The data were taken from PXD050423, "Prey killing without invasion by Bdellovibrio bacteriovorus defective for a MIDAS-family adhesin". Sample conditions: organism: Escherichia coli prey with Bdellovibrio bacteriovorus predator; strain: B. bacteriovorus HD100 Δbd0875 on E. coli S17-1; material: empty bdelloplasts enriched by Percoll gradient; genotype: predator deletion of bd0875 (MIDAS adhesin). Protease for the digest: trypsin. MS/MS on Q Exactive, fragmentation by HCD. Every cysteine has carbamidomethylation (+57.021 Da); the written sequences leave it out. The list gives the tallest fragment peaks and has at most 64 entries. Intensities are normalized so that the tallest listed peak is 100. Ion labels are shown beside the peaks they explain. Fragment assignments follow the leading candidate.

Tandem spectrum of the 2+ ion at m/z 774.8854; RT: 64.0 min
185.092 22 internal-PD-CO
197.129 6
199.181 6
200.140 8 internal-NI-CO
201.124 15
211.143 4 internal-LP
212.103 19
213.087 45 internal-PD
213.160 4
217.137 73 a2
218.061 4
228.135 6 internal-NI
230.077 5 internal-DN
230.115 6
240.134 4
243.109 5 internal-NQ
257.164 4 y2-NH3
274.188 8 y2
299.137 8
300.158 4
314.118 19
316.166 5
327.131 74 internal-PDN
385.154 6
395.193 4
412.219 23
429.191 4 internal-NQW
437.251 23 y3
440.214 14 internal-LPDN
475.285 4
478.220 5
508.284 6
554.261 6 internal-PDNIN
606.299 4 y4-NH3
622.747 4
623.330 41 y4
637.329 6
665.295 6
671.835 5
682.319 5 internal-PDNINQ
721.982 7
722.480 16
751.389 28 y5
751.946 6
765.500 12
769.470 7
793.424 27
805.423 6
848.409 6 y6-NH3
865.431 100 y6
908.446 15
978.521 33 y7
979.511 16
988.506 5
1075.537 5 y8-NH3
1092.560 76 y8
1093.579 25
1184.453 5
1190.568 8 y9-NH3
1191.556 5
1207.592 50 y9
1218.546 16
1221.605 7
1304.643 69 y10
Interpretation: MLPDNINQWYVR
How sure: 99%
Close rivals: none
Calculated mass: 1547.7555 Da
Bond coverage: 9 of 11
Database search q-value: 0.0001
Observed mass: 1547.756 Da
Probable co-eluting peptide: GATVELADGVEGYLR, 2+, precursor 775.40. Ions: 230.12 (b3) | 637.33 (y5) | 793.42 (y7) | 908.45 (y8) | 1221.61 (y11)